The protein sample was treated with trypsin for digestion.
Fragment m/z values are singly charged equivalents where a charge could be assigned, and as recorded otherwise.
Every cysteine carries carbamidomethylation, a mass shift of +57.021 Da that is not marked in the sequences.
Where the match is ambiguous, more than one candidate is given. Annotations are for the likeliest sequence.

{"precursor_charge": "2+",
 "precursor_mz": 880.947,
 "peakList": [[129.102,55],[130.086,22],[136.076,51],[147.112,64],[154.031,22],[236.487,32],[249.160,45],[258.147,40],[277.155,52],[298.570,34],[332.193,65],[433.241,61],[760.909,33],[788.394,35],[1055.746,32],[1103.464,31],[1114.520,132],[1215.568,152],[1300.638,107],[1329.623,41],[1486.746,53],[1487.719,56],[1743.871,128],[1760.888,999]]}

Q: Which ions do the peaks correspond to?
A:
129.102	y1-H2O
130.086	y1-NH3
136.076	imm. Y
147.112	y1
249.160	a2
258.147	y2-NH3
277.155	b2
332.193	y3
433.241	y4
788.394	b6
1114.520	b8
1215.568	b9
1760.888	prec

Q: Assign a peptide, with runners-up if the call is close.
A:
#1 LYPREEYYTLTGQK	confident, 99%